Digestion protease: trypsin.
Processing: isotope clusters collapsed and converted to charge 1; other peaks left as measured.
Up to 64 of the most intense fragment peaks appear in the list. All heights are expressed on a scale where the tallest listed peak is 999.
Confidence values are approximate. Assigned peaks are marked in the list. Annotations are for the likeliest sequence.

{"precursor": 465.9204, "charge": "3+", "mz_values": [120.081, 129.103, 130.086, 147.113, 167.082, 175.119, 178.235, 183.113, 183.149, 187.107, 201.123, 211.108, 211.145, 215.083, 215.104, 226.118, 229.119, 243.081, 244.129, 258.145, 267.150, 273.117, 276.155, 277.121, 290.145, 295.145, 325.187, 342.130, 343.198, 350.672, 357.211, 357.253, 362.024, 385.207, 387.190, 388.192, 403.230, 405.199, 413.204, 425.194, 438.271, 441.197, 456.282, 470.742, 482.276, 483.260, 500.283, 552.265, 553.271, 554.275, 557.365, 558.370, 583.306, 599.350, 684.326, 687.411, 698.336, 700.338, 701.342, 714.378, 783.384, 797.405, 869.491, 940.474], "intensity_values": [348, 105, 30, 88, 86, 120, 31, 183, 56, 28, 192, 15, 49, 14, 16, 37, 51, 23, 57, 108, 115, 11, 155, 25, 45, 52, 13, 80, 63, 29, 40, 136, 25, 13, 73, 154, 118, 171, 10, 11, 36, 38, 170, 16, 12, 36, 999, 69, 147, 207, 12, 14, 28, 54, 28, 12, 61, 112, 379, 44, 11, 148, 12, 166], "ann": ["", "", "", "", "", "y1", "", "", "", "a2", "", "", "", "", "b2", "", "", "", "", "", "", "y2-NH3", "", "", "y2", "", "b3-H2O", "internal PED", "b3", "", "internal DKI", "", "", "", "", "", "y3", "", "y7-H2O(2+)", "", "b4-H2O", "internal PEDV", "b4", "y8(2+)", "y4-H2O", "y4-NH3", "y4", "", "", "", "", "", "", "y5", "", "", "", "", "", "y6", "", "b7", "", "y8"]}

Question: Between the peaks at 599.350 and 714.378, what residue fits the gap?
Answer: Measured gap 115.028 versus residue mass 115.027: a match to aspartate (D).

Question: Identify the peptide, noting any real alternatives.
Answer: VDKIPEDVPLDR (very high, 99%)

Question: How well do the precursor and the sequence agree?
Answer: The calculated value is m/z 465.9208, and the resulting error is -0.8 ppm.